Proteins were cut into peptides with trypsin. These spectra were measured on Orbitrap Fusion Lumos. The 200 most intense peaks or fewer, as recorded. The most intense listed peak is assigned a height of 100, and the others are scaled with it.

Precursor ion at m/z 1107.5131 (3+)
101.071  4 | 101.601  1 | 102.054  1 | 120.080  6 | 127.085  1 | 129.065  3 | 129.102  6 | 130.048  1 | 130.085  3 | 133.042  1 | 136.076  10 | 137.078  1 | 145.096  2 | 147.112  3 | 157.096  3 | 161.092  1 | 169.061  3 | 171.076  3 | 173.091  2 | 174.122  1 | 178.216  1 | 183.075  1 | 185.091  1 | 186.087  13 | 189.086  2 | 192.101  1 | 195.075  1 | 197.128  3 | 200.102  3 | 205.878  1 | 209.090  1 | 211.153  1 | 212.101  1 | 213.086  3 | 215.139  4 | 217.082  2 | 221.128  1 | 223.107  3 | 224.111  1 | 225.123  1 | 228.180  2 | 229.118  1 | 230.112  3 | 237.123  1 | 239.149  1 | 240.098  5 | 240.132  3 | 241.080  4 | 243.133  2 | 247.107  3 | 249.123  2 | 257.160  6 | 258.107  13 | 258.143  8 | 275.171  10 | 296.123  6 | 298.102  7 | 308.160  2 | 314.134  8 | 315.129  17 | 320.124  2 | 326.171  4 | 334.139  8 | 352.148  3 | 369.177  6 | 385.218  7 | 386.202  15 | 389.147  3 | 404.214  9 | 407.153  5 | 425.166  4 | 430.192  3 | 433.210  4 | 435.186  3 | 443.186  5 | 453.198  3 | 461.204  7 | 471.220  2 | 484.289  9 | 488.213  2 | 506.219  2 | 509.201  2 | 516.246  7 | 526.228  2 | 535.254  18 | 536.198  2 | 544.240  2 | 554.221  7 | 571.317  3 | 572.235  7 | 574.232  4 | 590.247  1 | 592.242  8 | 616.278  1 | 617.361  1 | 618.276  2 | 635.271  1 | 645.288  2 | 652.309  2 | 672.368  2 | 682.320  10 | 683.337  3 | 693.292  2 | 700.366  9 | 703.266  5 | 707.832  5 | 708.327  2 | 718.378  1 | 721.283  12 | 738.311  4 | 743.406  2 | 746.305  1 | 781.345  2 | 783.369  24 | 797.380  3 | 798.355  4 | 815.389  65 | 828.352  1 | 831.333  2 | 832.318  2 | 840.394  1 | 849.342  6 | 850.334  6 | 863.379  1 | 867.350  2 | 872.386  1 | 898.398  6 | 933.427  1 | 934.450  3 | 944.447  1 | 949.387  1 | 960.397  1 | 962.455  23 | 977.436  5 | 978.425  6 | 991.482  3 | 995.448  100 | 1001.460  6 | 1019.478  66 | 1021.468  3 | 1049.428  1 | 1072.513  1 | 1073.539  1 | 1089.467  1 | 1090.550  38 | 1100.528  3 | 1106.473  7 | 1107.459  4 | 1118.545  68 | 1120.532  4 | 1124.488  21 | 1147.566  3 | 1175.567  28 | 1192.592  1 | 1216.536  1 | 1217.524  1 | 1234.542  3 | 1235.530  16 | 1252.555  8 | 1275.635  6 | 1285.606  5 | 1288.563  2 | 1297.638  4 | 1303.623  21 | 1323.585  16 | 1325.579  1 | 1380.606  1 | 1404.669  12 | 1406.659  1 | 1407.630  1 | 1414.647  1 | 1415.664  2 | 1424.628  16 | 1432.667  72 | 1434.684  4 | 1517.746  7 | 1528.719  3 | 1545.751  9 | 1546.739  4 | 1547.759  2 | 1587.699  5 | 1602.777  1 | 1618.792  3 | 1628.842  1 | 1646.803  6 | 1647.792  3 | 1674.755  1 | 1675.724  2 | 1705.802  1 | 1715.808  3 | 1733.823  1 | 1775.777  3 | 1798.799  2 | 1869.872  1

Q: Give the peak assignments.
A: 995.448 [y8]; 1432.667 [b13]; 1118.545 [b10]; 1019.478 [b9]; 815.389 [b7]; 1090.550 [a10]; 1175.567 [b11]; 783.369 [y6]; 962.455 [b8]; 1124.488 [y9]; 1303.623 [b12]; 535.254 [y4]; 315.129 [internal GQE]; 1323.585 [y11]; 1424.628 [y12]; 1235.530 [y10-NH3]; 386.202 [y3-H2O]; 186.087 [internal GQ]; 258.107 [internal QE]; 1404.669 [a13]; 721.283 [internal PDTFME]; 682.320 [y5]; 136.076 [Imm-Y]; 275.171 [y2]; 484.289 [b4]; 404.214 [y3]; 700.366 [b6]; 1545.751 [b14]; 334.139 [internal TSY-H2O]; 258.143 [y2-NH3]; 314.134 [internal PDT]; 592.242 [internal PDTFM]; 1252.555 [y10]; 385.218 [b3]; 461.204 [internal PDTF]; 129.102 [y1-H2O]; 1275.635 [a12]; 978.425 [y8-NH3]; 898.398 [y7]; 1001.460 [b9-H2O]; 1646.803 [b15]; 257.160 [y2-H2O]; 296.123 [internal PDT-H2O]; 120.080 [b2-NH3++]; 707.832 [b13-H2O++]; 977.436 [y8-H2O]; 1285.606 [b12-H2O]; 240.098 [internal QE-H2O]; 1587.699 [y13]; 215.139 [internal IT]; 101.071 [Imm-Q]; 798.355 [b7-NH3]; 213.086 [internal PD]; 352.148 [internal TSY]; 683.337 [b6-NH3]; 1775.777 [y15]; 1528.719 [b14-NH3]; 147.112 [y1]; 1715.808 [b16-H2O]; 197.128 [internal IT-H2O]; 171.076 [internal TS-H2O]; 1147.566 [a11]; 389.147 [internal MEQ]; 200.102 [internal AQ]; 230.112 [internal QE-CO]; 1100.528 [b10-H2O]; 1234.542 [y10-H2O]; 430.192 [internal TAQE]; 453.198 [internal TSYT]; 797.380 [b7-H2O]; 991.482 [a9]; 130.085 [y1-NH3]; 157.096 [internal GV]; 571.317 [b5]; 708.327 [b13-H2O++ 13C]; 173.091 [internal TA]; 189.086 [internal TS]; 672.368 [a6]; 249.123 [internal TF]; 320.124 [internal DFG]; 145.096 [internal TA-CO]; 243.133 [internal EI]; 228.180 [a2]; 217.082 [internal SE]; 239.149 [b2-NH3]; 102.054 [Imm-E]; 944.447 [b8-H2O]; 185.091 [internal PD-CO]; 1733.823 [b16]; 1414.647 [b13-H2O]; 225.123 [internal EI-H2O]; 137.078 [Imm-Y 13C]; 221.128 [internal TF-CO]; 229.118 [internal VE]; 161.092 [internal TS-CO]

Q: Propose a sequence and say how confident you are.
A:
1. RVEVSEDFGVGQEITSYTAQEPDTFMEQK (99%)

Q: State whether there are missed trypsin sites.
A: 1; cleavage was missed after R1.